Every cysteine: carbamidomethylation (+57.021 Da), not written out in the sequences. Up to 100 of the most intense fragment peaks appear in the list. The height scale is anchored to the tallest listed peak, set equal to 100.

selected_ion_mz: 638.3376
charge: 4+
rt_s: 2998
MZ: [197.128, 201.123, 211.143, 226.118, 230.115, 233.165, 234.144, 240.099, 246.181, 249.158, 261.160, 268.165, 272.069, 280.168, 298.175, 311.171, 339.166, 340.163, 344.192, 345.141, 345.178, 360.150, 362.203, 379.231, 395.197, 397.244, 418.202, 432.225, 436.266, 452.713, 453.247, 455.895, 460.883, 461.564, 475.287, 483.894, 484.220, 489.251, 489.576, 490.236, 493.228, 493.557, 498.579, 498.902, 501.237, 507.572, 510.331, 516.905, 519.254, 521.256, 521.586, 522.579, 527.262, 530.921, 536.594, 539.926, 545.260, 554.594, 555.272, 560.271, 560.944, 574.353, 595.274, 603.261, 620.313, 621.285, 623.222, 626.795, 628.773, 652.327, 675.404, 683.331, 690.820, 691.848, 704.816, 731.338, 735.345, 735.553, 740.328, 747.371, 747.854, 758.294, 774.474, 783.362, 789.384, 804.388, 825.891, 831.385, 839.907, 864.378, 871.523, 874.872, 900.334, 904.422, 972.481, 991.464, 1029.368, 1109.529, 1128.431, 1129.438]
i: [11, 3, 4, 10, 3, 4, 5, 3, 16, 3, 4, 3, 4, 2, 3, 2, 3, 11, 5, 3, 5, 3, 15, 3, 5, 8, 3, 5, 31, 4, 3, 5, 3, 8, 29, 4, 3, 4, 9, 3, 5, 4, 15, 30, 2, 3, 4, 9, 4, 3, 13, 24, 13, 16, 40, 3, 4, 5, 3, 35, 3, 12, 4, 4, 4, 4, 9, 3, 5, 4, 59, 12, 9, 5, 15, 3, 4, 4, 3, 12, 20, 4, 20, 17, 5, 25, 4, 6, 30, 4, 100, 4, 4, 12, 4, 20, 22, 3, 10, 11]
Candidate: IPQNPSPHTHQQQNAPVTVIQSK with an M+1 precursor, high
Modified residues: none; Chemical formula: C110H177N35O35; Matched intensity: 54%; Backbone bonds with an ion: 14 of 22; From protein: AT-rich interactive domain-containing protein 2 (ARID2, Q68CP9); Taxon: Homo sapiens; Order taken from the database: I1-P2, Q3-N4, P5-T9, S22-K23
Peak assignments: 234.14 y2, 362.20 y3, 475.29 y4, 574.35 y5, 675.40 y6, 774.47 y7, 871.52 y8, 436.27 y8++, 211.14 b2, 453.25 b4, 972.48 b9, 1109.53 b10, 555.27 b10++, 683.33 b12++, 455.90 b12+++, 747.37 b13++, 498.58 b13+++, 804.39 b14++, 536.59 b14+++, 839.91 b15++, 560.27 b15+++, 344.19 y3-H2O, 345.18 y3-NH3, 379.23 y7-NH3++, 620.31 b6-NH3, 831.39 b15-NH3++, 197.13 int. PV, 201.12 int. VT, 226.12 int. PQ, 268.17 int. APV, 280.17 int. PVT-H2O, 298.18 int. PVT, 340.16 int. PQN, 397.24 int. PVTV, 510.33 int. PVTVI

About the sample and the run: Sample: Homo sapiens. Experimental condition: material: cell lysate tryptic digest; method: 1D RP UHPLC-MS/MS, 480 min gradient. The proteins underwent trypsin digestion. MS/MS fragmentation: HCD.